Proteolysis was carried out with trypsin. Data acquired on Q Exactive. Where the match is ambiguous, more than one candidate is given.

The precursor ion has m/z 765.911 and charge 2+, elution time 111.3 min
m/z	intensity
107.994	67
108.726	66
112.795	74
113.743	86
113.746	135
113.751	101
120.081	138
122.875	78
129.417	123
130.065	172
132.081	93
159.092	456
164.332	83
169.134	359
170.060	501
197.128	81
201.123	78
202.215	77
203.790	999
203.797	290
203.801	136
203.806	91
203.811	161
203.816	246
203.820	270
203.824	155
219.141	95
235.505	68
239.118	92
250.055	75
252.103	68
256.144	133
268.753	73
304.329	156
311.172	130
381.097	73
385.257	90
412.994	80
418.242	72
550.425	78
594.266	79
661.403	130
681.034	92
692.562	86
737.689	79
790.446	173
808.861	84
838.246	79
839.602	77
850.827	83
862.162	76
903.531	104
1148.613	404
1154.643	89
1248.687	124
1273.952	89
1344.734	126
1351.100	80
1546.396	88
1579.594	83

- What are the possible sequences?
  WPVNMLEYILPR
Confidence in the match: very high, 99%

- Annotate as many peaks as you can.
  159.092 -> immonium W, 1148.613 -> y9, 790.446 -> y6, 256.144 -> a2, 661.403 -> y5, 1344.734 -> y11, 903.531 -> y7, 385.257 -> y3